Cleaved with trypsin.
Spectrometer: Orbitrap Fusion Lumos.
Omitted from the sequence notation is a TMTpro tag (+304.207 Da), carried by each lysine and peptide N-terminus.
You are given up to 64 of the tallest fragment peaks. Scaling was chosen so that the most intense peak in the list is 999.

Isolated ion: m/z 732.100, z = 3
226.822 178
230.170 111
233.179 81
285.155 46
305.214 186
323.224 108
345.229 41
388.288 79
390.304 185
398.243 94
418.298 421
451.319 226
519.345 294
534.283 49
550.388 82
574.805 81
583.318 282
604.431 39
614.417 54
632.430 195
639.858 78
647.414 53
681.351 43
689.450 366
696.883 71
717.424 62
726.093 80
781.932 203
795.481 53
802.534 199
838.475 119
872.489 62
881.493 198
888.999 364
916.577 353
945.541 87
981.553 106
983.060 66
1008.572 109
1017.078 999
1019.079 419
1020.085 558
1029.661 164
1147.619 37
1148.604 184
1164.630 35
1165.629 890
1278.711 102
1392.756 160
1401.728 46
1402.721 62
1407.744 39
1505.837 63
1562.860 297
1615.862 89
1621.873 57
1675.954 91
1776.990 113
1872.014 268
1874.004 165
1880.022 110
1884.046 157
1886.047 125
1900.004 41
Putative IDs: {"ITIGLNLPSGEMGRK": "secure, 99%"}
Elemental formula: C84[13C]14H170N22[15N]4O27S
Explained intensity: 59%
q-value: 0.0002
Stretches of unproven order: P8-S9, G10-E11, M12-R14
Assigned peaks:
* 451.319 = y1
* 795.481 = y4
* 398.243 = y4++
* 981.553 = y6
* 1165.629 = y8
* 583.318 = y8++
* 1278.711 = y9
* 639.858 = y9++
* 1392.756 = y10
* 696.883 = y10++
* 1505.837 = y11
* 1562.860 = y12
* 781.932 = y12++
* 1675.954 = y13
* 838.475 = y13++
* 1776.990 = y14
* 888.999 = y14++
* 418.298 = b1
* 519.345 = b2
* 632.430 = b3
* 689.450 = b4
* 802.534 = b5
* 916.577 = b6
* 1029.661 = b7
* 872.489 = b14++
* 647.414 = y3-NH3
* 1147.619 = y8-H2O
* 1148.604 = y8-NH3
* 574.805 = y8-NH3++
* 614.417 = b3-H2O
* 390.304 = a1
* 604.431 = a3
* 726.093 = parent-H2O+++
* 285.155 = internal GLN
* 305.214 = tag ion